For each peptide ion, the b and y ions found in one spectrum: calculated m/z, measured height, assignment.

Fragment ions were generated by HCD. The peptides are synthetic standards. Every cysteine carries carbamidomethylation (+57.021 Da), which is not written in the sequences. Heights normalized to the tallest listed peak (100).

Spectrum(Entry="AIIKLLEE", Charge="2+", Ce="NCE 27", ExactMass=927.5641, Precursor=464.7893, masses=[744.450, 185.128, 148.060, 631.366, 539.392, 652.476, 781.518, 298.213, 503.271, 426.307], heights=[100, 48, 30, 25, 12, 10, 9, 6, 5, 3], ion=["y6", "b2", "y1", "y5", "b5", "b6", "b7", "b3", "y4", "b4"])

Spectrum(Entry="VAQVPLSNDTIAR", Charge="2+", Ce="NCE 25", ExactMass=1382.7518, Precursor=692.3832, masses=[986.527, 299.171, 398.240, 493.767, 1085.595, 543.301, 171.113, 776.390, 607.330, 689.358, 889.474], heights=[100, 45, 18, 14, 8, 4, 3, 3, 2, 2, 2], ion=["y9", "b3", "b4", "y9++", "y10", "y10++", "b2", "y7", "y11++", "y6", "y8"])

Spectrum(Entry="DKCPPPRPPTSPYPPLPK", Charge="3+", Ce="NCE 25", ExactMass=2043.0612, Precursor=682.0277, masses=[820.962, 404.160, 900.959, 244.129, 244.166, 772.435, 551.355, 723.909, 747.364, 501.213], heights=[100, 35, 27, 13, 12, 12, 3, 2, 2, 1], ion=["y15++", "b3", "b16++", "b2", "y2", "y14++", "y5", "y13++", "b13++", "b4"])

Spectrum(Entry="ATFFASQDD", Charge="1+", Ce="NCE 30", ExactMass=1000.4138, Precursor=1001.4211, masses=[467.229, 320.160, 464.162, 538.266, 377.130, 535.199, 134.045, 682.268, 625.298, 249.072], heights=[100, 79, 52, 42, 36, 27, 24, 18, 15, 12], ion=["b4", "b3", "y4", "b5", "y3", "y5", "y1", "y6", "b6", "y2"])

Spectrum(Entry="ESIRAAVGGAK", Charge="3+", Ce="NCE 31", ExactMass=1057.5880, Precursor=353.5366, masses=[332.193, 147.113, 431.261, 218.150, 275.171, 365.222, 465.280, 421.764, 502.298, 573.336, 628.341, 138.089, 216.134, 217.082, 557.304], heights=[100, 51, 35, 19, 19, 14, 14, 13, 4, 4, 3, 2, 2, 1, 1], ion=["y4", "y1", "y5", "y2", "y3", "y8++", "y10++", "y9++", "y6", "y7", "b6", "y3++", "y5++", "b2", "b5"])

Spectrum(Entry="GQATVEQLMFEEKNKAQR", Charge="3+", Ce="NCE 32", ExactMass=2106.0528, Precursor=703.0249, masses=[186.087, 961.494, 825.917, 925.975, 875.451, 1149.601, 697.366, 257.124, 761.396, 1280.642, 1002.533, 616.353, 873.490, 640.824, 575.304, 374.215, 175.119, 744.448, 1393.726, 827.426, 358.172, 303.178, 502.310, 437.249, 867.430, 372.727, 501.770, 1521.784, 1105.535], heights=[100, 80, 71, 55, 47, 34, 30, 28, 27, 27, 21, 20, 20, 17, 16, 15, 14, 14, 11, 10, 8, 7, 7, 4, 4, 3, 3, 3, 1], ion=["b2", "y16++", "y13++", "y15++", "y14++", "y9", "y11++", "b3", "y12++", "y10", "y8", "y5", "y7", "y10++", "y9++", "y3", "y1", "y6", "y11", "b8", "b4", "y2", "y4", "y7++", "b15++", "y6++", "y8++", "y12", "b10"])

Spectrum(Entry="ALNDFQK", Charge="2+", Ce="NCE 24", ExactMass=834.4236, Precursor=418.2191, masses=[651.310, 185.128, 537.267, 422.240, 764.394, 382.701, 147.113, 275.171, 299.171, 414.198], heights=[100, 24, 10, 8, 8, 7, 5, 4, 1, 1], ion=["y5", "b2", "y4", "y3", "y6", "y6++", "y1", "y2", "b3", "b4"])

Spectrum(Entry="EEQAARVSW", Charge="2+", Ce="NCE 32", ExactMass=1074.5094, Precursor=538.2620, masses=[689.373, 618.336, 817.432, 205.097, 292.129, 547.299, 259.092, 871.427, 685.326, 387.151, 784.395, 946.474, 391.198, 409.219, 458.188], heights=[100, 68, 64, 34, 31, 27, 14, 11, 10, 5, 5, 3, 2, 2, 2], ion=["y6", "y5", "y7", "y1", "y2", "y4", "b2", "b8", "b6", "b3", "b7", "y8", "y3", "y7++", "b4"])

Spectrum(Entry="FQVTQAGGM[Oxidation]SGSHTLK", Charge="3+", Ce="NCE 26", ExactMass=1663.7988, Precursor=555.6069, masses=[695.343, 276.134, 645.809, 531.256, 595.285, 729.389, 990.467, 375.203, 495.737, 1061.504, 759.372, 642.357, 147.113, 361.245, 933.446, 260.197, 438.716, 467.227, 476.250, 604.309, 789.389, 498.303, 876.424, 365.198, 585.336, 675.346, 1189.563], heights=[100, 68, 51, 15, 13, 13, 12, 11, 11, 11, 7, 6, 4, 4, 4, 3, 3, 3, 3, 3, 3, 2, 2, 1, 1, 1, 1], ion=["y14++", "b2", "y13++", "y11++", "y12++", "y7", "y10", "b3", "y10++", "y11", "y15++", "y6", "y1", "y3", "y9", "y2", "y8++", "y9++", "b4", "b5", "b8", "y4", "y8", "y7++", "y5", "b6", "y12"])

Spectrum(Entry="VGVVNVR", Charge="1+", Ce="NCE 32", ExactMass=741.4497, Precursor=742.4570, masses=[175.119, 256.166, 469.277, 568.345, 274.187, 355.234, 487.299, 388.230], heights=[100, 66, 47, 29, 21, 21, 10, 9], ion=["y1", "b3", "b5", "b6", "y2", "b4", "y4", "y3"])